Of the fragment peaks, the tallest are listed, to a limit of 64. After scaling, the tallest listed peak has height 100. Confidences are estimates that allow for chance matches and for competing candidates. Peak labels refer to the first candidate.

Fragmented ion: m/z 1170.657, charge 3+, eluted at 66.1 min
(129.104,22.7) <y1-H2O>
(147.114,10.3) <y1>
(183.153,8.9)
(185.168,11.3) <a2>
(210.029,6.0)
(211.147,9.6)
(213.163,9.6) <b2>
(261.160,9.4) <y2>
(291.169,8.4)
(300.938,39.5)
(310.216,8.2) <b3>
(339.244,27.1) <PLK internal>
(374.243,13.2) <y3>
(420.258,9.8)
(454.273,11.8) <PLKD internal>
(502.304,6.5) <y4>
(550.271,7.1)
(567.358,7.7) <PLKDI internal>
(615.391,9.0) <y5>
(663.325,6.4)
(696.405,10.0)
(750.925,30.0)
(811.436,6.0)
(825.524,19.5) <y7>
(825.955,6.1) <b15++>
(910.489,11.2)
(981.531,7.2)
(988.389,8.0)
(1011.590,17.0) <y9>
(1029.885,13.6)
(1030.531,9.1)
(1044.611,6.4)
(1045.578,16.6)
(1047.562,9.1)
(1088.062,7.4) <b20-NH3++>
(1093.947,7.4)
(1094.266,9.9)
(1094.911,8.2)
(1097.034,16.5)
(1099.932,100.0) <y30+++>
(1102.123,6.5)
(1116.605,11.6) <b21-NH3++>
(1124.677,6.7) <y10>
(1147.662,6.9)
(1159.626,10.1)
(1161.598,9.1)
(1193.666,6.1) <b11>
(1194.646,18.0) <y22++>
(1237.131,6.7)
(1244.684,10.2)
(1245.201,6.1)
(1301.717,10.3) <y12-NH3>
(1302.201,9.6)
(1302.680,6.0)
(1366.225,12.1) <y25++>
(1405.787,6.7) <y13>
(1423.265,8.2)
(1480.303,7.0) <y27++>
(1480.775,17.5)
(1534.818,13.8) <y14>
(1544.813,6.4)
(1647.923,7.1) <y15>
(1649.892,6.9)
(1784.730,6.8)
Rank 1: IVPLKDIEDVADDNLVIIESGHLGEPILQLNK - 99%
Elemental formula: C157H261N39O51
Theoretical neutral mass: 3508.9029 Da
Protein's organism: Brochothrix thermosphacta
Measured neutral mass: 3508.949 Da
Order not fixed by the main ion series: I1-V2, L4-K5, D6-I7, E8-V10, D12-L15, V16-I17, S20-H22, G24-E25, P26-I27

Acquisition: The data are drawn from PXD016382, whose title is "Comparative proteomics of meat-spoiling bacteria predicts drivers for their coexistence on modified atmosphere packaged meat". Recorded for this sample: material: bacterial cells; medium: meat simulation medium; time: exponential growth phase. Protein digestion was performed with trypsin. Instrument: Q Exactive HF-X; fragmentation: HCD.